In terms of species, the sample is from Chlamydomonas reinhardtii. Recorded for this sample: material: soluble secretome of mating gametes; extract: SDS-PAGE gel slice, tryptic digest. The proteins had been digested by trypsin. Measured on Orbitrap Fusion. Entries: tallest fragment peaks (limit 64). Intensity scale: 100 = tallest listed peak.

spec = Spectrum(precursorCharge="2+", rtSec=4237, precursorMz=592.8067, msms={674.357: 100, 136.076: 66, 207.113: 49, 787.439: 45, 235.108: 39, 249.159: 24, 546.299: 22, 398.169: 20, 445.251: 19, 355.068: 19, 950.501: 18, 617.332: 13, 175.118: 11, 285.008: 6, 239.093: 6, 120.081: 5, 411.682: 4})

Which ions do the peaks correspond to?
674.357 -> y8 | 136.076 -> immonium Y | 207.113 -> a2 | 787.439 -> y9 | 235.108 -> b2 | 546.299 -> y6 | 398.169 -> b3 | 445.251 -> y5 | 950.501 -> y10 | 617.332 -> y7 | 175.118 -> y1 | 120.081 -> immonium F

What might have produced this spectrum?
SFYLGATGAAAR
Estimated confidence: confident, 99%
Close rivals: none